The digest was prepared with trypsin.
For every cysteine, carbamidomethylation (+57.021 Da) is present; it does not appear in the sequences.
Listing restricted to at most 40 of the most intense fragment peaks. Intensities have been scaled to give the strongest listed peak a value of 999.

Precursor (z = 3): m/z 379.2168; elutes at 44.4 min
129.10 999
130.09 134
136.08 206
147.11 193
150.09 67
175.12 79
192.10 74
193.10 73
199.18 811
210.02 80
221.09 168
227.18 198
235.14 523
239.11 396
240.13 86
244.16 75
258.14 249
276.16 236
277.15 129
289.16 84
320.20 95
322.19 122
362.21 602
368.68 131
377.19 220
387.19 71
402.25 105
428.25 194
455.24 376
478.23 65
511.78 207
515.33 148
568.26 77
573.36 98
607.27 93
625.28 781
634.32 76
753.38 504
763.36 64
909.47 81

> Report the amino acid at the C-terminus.
Residue: lysine (K).

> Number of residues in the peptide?
Length: 10 residues.

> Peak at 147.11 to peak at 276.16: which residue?
The spacing comes out at 129.05. That corresponds to glutamate (E), residue mass 129.04.

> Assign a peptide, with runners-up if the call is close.
LLGVKGYEEK [very strong]

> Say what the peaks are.
- y(1)-H2O, 129.10
- y(1)-NH3, 130.09
- imm(Y), 136.08
- y(1), 147.11
- internal GY-CO, 193.10
- a(2), 199.18
- internal GY, 221.09
- b(2), 227.18
- y(2)-H2O, 258.14
- y(2), 276.16
- y(6)-NH3++, 368.68
- y(6)++, 377.19
- y(3)-H2O, 387.19
- y(8)++, 455.24
- internal KGYE, 478.23
- y(9)++, 511.78
- y(4), 568.26
- y(5)-H2O, 607.27
- y(5), 625.28
- y(6), 753.38
- y(8), 909.47

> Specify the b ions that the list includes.
b2.